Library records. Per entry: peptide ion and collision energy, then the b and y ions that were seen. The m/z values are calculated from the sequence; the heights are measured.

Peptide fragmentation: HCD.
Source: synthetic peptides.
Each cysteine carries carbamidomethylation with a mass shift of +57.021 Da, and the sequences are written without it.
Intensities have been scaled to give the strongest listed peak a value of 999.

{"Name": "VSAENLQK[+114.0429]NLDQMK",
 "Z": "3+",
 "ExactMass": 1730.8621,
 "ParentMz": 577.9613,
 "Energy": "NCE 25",
 "mz_array": [147.113, 187.108, 278.153, 387.187, 406.212, 492.759, 495.755, 501.230, 521.239, 549.781, 559.785, 614.314, 616.327, 634.323, 673.348, 737.870, 748.366, 773.388, 816.904, 990.504, 1118.562, 1231.646],
 "intensity_array": [50, 180, 50, 10, 40, 10, 80, 20, 110, 10, 40, 30, 50, 80, 110, 130, 170, 609, 999, 90, 50, 20],
 "ann": ["y1", "b2", "y2", "b4", "y3", "b8^2", "y7^2", "b5", "y4", "b9^2", "y8^2", "b6", "y9^2", "y5", "y10^2", "y11^2", "y6", "y12^2", "y13^2", "y7", "y8", "y9"]}

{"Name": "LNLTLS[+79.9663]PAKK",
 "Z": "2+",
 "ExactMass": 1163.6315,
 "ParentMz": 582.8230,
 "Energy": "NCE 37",
 "mz_array": [147.113, 228.134, 275.208, 341.218, 443.298, 723.380, 824.428, 937.512],
 "intensity_array": [280, 999, 160, 80, 529, 40, 180, 110],
 "ann": ["y1", "b2", "y2", "b3", "y4", "y6", "y7", "y8"]}

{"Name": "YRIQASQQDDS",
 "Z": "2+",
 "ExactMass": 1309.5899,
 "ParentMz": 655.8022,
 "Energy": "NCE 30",
 "mz_array": [106.050, 221.077, 316.679, 320.172, 336.104, 360.195, 424.225, 433.256, 464.162, 488.254, 545.767, 561.314, 592.221, 632.352, 679.253, 719.383, 847.442, 975.501, 1090.528],
 "intensity_array": [100, 300, 60, 300, 60, 60, 120, 140, 190, 90, 100, 899, 40, 919, 50, 719, 999, 450, 390],
 "ann": ["y1", "y2", "b5^2", "b2", "y3", "b6^2", "b7^2", "b3", "y4", "b8^2", "b9^2", "b4", "y5", "b5", "y6", "b6", "b7", "b8", "b9"]}